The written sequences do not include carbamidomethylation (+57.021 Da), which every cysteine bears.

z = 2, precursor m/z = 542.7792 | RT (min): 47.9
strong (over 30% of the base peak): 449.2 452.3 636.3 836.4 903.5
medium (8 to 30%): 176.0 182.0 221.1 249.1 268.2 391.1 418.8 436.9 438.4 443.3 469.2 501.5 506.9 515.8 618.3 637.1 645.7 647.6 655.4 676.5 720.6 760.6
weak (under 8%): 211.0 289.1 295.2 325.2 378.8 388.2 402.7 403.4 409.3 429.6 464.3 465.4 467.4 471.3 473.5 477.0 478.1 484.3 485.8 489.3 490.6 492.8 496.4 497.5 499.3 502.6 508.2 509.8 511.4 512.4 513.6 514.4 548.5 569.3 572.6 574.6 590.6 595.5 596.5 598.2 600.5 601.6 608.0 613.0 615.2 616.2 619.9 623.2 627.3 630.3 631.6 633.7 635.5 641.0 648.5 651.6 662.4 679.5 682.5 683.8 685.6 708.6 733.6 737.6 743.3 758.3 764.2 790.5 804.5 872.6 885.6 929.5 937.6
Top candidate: FTCKVPGLY
Chance of being right: 99%
PTMs: only the fixed ones
Matched intensity: 43%
Bond coverage: 5 of 8
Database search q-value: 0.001
Precursor neutral mass: 1083.544 Da
Specificity: one end was not made by the enzyme
Peaks accounted for: y1 = 182.0 | a2 = 221.1 | b2 = 249.1 | y2 = 295.2 | b3-H2O = 391.1 | y7^2+ = 418.8 | y4 = 449.2 | b8^2+ = 452.3 | y8^2+ = 469.2 | b5-H2O = 618.3 | b5 = 636.3 | y7 = 836.4 | b8 = 903.5

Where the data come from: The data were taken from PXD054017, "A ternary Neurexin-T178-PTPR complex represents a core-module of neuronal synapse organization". The study covers Mus musculus and Rattus norvegicus. Recorded for this sample: material: brain membrane fraction; genotype: HA-NLGN1 knock-in; treatment: affinity purification with anti-HA-NLGN1; method: Orbitrap Elite, CID top10. Digestion protease: trypsin. Low-resolution MS/MS; allow 0.5 m/z on fragment masses.